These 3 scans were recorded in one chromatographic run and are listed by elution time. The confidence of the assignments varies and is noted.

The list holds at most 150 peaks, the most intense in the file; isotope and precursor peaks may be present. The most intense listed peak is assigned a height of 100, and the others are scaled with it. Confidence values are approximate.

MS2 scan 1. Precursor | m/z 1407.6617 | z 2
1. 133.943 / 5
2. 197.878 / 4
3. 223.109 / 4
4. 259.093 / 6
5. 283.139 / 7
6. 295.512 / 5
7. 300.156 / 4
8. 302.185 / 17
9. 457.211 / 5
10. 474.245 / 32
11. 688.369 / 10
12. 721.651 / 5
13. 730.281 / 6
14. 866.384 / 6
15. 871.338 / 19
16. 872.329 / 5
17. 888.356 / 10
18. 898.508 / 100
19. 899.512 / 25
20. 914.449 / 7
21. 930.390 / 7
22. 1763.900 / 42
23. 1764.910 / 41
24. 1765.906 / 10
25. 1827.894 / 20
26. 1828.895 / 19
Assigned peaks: y4 = 474.25; y6 = 688.37; y8 = 898.51; y17 = 1827.89; y17++ = 914.45; b8 = 888.36; y4-NH3 = 457.21; y17-CH4SO = 1763.90; b8-NH3 = 871.34; internal EE = 259.09; internal PGQ = 283.14; y8 M+1 = 899.51; y17-CH4SO M+1 = 1764.91; y17-CH4SO M+2 = 1765.91; y17 M+1 = 1828.90
Putative peptide: GTDEEENLVPGQVM(+15.99)TQGDPITINANR, probability 60% or something unlisted, probability 40%
Precursor neutral mass: 2813.309 Da

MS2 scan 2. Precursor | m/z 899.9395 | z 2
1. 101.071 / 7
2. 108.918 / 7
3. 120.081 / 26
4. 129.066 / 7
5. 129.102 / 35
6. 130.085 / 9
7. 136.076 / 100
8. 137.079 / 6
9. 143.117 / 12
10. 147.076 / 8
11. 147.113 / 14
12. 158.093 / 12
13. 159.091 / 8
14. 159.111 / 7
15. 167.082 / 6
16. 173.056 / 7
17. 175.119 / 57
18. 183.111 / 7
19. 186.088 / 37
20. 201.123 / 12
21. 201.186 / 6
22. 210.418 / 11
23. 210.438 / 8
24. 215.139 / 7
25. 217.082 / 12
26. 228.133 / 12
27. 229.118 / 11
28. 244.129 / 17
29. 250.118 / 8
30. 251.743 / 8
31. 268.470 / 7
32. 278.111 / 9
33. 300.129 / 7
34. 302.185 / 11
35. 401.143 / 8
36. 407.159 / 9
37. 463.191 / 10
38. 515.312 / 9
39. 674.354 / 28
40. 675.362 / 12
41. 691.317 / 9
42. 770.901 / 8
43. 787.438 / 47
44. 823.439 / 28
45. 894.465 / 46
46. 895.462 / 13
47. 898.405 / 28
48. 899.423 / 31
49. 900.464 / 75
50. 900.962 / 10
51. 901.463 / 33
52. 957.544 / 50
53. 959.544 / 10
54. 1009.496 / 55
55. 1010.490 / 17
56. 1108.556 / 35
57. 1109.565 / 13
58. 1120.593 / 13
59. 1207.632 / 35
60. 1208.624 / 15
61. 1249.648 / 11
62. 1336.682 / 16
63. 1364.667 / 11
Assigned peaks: y1 = 175.12; y7 = 823.44; y8 = 894.47; y9 = 1009.50; y10 = 1108.56; y11 = 1207.63; y12 = 1336.68; b2 = 186.09; b3 = 300.13; b4 = 463.19; b6 = 691.32; a2 = 158.09; internal AG-CO = 101.07; internal AG = 129.07; internal EV-CO = 201.12; internal TI = 215.14; internal EV = 229.12; internal NY-CO = 250.12; internal NY = 278.11; internal NYE = 407.16; immonium F = 120.08; immonium Y = 136.08; immonium Y M+1 = 137.08; y8 M+1 = 895.46; y10 M+1 = 1109.57
Putative peptide: ANNYEVVDAGETITFR, probability 90%
Precursor mass error: +6.2 ppm | Precursor neutral mass: 1797.864 Da

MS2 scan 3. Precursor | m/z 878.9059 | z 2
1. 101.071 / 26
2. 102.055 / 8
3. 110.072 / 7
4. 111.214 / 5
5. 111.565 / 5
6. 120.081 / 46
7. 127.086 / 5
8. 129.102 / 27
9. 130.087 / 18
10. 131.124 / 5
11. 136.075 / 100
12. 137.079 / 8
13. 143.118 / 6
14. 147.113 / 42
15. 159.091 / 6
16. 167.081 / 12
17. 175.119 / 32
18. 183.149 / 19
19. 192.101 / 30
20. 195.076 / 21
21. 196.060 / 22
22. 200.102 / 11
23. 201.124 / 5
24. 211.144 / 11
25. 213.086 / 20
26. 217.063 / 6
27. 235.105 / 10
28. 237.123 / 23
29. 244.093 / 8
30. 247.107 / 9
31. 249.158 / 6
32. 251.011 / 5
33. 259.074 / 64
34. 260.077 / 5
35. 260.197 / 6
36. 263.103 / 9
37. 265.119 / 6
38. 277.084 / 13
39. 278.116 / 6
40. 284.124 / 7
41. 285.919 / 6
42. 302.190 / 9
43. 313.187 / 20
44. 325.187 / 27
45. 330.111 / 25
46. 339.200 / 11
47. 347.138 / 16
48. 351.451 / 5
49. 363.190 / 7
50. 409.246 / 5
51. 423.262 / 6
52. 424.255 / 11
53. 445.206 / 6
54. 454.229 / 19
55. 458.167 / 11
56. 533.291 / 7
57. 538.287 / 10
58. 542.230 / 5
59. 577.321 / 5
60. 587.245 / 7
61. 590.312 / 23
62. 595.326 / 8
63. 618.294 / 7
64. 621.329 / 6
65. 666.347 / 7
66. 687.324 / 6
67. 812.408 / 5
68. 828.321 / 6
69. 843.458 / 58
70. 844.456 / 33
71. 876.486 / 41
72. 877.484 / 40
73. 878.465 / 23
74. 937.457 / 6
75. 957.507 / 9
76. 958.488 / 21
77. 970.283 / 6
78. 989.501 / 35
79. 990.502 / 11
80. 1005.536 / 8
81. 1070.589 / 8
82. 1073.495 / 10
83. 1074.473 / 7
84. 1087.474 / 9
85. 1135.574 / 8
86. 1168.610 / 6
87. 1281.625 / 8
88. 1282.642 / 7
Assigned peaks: y1 = 147.11; y2 = 260.20; y3 = 423.26; y4 = 538.29; y5 = 666.35; y7 = 876.49; y8 = 1005.54; y10 = 1281.63; b2 = 277.08; y1-H2O = 129.10; y1-NH3 = 130.09; b2-CH4SO = 213.09; b2-H2O = 259.07; b3-CH4SO = 284.12; b3-H2O = 330.11; b4-H2O = 458.17; a1 = 102.06; internal M(+15.99)AQ = 347.14; internal PLQD = 454.23; immonium Q = 101.07; immonium F = 120.08; immonium Y = 136.08; immonium Y M+1 = 137.08; b2-H2O M+1 = 260.08; y7 M+1 = 877.48
Putative peptide: EM(+15.99)AQFEEPLQDYIK, probability 99%
Precursor mass error: -3.0 ppm | Precursor neutral mass: 1755.797 Da

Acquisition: This sample is of Phaeodactylum tricornutum origin. The sample: strain: Pt1 CCMP2561; material: cells; time: 7 days. The protease used was trypsin. Instrument and fragmentation method: Q Exactive HF, HCD.